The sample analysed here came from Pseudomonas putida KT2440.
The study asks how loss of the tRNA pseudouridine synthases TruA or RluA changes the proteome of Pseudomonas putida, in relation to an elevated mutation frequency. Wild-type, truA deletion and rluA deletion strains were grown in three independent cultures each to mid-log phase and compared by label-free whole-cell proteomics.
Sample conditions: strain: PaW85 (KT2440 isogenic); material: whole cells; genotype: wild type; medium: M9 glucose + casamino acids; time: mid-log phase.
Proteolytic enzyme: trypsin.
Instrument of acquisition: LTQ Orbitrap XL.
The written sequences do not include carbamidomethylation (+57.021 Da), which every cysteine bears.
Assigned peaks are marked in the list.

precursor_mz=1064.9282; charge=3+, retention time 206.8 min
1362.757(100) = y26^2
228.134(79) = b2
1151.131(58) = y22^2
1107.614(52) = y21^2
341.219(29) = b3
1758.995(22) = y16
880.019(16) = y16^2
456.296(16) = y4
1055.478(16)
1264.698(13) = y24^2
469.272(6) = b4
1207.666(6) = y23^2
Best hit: VQLQPVNISPVSGDPQLNLDNPIGKIPALR (0.90)
PTMs: none
Theoretical neutral mass: 3191.7666 Da
Precursor mass error: -1.2 ppm
Intensity explained: 96%
Backbone bonds with an ion: 9 of 29
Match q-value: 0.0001
Protein match: Glutathione S-transferase family protein (PP_0335, Q88QZ9)
Protein's organism: Pseudomonas putida
Neutral mass: 3191.763 Da
Stretches of unproven order: V1-Q2, P5-V6, P10-D14, P15-I26, P27-R30